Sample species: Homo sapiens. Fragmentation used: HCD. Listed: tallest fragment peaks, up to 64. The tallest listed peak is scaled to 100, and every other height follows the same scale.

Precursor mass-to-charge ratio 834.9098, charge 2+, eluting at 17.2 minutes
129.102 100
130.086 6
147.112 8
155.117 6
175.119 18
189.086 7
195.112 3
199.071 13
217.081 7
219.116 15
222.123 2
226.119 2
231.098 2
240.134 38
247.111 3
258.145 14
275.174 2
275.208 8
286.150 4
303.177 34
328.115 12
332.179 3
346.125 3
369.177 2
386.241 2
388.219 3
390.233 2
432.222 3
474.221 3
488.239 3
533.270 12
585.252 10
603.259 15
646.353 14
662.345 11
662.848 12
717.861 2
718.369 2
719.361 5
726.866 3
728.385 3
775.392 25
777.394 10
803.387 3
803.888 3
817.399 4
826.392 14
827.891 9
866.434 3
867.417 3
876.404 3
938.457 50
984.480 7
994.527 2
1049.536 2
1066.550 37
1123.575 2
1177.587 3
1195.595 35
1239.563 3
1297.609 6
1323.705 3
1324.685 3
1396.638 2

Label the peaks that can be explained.
175.119 = y1 +R | 303.177 = y2 +Q | 432.222 = y3 +E | 533.270 = y4 +T | 646.353 = y5 +I | 775.392 = y6 +E | 938.457 = y7 +Y | 1066.550 = y8 +K | 1195.595 = y9 +E | 1323.705 = y10 +K | 662.345 = y10(2+) | 726.866 = y11(2+) +E | 777.394 = y12(2+) +T | 217.081 = b2 +DT | 346.125 = b3 +E | 474.221 = b4 +K | 603.259 = b5 +E | 286.150 = y2-17 | 1049.536 = y8-17 | 1177.587 = y9-18 | 717.861 = y11-18(2+) | 199.071 = b2-18 | 328.115 = b3-18 | 585.252 = b5-18 | 876.404 = b7-18 | 189.086 = a2 | 826.392 = p-17(2+) | 231.098 = internal TE | 240.134 = internal EK-18 | 258.145 = internal EK | 386.241 = internal KEK | 662.848 = y10(2+) M+1 | 718.369 = y11-18(2+) M+1

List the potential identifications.
DTEKEKYEITEQR
Chance of being right: 99%

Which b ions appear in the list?
b2, b3, b4 and b5.